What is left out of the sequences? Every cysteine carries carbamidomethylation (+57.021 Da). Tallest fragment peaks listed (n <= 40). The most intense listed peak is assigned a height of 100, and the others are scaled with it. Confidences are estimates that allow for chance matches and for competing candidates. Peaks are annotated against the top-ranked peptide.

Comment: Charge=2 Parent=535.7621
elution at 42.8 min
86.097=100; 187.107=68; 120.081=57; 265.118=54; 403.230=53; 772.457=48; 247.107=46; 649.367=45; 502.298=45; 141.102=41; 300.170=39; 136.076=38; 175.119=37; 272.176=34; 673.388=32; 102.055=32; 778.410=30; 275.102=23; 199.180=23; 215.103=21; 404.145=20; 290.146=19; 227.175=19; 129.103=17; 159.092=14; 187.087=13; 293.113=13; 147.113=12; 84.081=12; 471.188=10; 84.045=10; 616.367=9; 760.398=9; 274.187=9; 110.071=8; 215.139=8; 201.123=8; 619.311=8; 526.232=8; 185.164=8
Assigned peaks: y1 (175.12) | y2 (290.15) | y3 (403.23) | y4 (502.30) | y5 (649.37) | y6 (778.41) | b2 (293.11) | y6-H2O (760.40) | b2-H2O (275.10) | b3-H2O (404.15) | a1 (102.06) | a2 (265.12) | imm. E-H2O (84.05) | imm. L/I (86.10) | imm. F (120.08) | imm. Y (136.08)
Candidate sequences:
1) EYEFVLDR (very high)
PTMs: none
Molecular formula: C49H71N11O16
Theoretical neutral mass: 1069.5080 Da
Error: +1.5 ppm
Bonds covered: 6 of 7
Taxon: Psylliodes chrysocephalus
Neutral mass: 1069.510 Da
Order taken from the database: E1-Y2

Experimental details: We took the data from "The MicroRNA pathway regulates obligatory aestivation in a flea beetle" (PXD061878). Species of origin: Psylliodes chrysocephalus. Conditions of this sample: material: whole body, adult females (pool of 4). Proteins were subjected to digestion with trypsin. MS instrument: Q Exactive | fragmentation: HCD.